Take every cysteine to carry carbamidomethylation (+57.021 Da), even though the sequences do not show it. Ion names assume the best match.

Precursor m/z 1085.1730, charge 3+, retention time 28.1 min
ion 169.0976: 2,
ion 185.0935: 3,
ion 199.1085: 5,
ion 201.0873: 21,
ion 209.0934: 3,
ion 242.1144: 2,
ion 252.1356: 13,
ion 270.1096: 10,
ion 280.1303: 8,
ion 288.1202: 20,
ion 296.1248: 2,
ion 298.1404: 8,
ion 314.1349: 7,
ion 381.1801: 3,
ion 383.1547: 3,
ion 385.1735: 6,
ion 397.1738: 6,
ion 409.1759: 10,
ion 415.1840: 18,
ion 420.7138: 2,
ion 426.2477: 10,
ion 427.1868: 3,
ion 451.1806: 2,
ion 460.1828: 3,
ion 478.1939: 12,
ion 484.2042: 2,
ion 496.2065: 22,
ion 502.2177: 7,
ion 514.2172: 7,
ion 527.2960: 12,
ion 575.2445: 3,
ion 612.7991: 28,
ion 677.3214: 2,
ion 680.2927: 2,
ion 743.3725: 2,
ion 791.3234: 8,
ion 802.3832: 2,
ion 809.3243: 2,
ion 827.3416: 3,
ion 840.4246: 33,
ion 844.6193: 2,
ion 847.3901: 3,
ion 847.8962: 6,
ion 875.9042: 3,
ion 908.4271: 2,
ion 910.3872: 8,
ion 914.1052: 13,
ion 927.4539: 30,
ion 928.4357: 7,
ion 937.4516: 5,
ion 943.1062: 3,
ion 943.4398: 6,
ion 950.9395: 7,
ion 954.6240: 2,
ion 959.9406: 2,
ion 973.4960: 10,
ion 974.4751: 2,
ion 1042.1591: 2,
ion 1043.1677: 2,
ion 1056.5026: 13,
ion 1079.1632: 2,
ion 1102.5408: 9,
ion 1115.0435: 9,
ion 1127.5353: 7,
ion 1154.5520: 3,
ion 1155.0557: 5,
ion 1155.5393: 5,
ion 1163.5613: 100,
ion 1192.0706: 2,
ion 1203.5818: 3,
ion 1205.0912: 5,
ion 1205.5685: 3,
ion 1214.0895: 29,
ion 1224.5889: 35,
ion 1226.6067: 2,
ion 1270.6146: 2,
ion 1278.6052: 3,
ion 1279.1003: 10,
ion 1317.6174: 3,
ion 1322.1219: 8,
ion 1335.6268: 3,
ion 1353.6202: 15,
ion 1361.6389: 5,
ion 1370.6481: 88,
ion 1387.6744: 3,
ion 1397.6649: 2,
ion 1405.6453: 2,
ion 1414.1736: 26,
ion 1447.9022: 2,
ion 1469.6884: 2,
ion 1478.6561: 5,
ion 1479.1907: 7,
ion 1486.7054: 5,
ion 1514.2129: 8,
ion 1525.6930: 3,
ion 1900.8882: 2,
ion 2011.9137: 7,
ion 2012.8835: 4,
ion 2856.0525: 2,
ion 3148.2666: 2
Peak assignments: 426.2477 y4 | 527.2960 y5 +T | 743.3725 y7 +SE | 840.4246 y8 +P | 420.7138 y8 2+ | 927.4539 y9 +S | 1056.5026 y10 +E | 1127.5353 y11 +A | 1224.5889 y12 +P | 612.7991 y12 2+ | 1353.6202 y13 +E | 677.3214 y13 2+ | 1525.6930 y15 +GD | 847.3901 y17 2+ +PA | 875.9042 y18 2+ +G | 959.9406 y20 2+ +PA | 1115.0435 y23 2+ +GPR | 1163.5613 y24 2+ +P | 1214.0895 y25 2+ +T | 1278.6052 y26 2+ +E | 1322.1219 y27 2+ +S | 1370.6481 y28 2+ +P | 1414.1736 y29 2+ +S | 1514.2129 y31 2+ +AE | 1042.1591 y32 3+ +P | 298.1404 b3 +EPA | 427.1868 b4 +E | 514.2172 b5 +S | 827.3416 b8 +PSE | 1335.6268 b13 | 1900.8882 b20 | 950.9395 b20 2+ | 1154.5520 y24-H2O 2+ | 1155.0557 y24-NH3 2+ | 1205.0912 y25-H2O 2+ | 1205.5685 y25-NH3 2+ | 1361.6389 y28-H2O 2+ | 1469.6884 y30-H2O 2+ | 209.0934 b2-H2O | 280.1303 b3-H2O | 409.1759 b4-H2O | 496.2065 b5-H2O | 680.2927 b7-H2O | 809.3243 b8-H2O | 910.3872 b9-H2O | 1317.6174 b13-H2O | 1486.7054 b15-NH3 | 2011.9137 b21-H2O | 2012.8835 b21-NH3 | 1405.6453 b29-H2O 2+ | 199.1085 a2 | 1079.1632 prec-H2O 3+ | 169.0976 int. PA | 185.0935 int. SP | 201.0873 int. AE | 252.1356 int. PGP | 270.1096 int. AES-H2O | 288.1202 int. AES | 296.1248 int. ESP-H2O | 314.1349 int. ESP | 385.1735 int. PAES | 415.1840 int. PSET
Best match: EPAESPSETPGPRPAGPAGDEPAESPSETPGPR
Confidence in the match: 99%
Elemental formula: C136H209N39O54 | Calculated monoisotopic mass: 3252.4807 Da | Precursor mass error: +5.1 ppm | Share of listed intensity explained: 81%

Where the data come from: Organism: Homo sapiens. Fragmentation = HCD.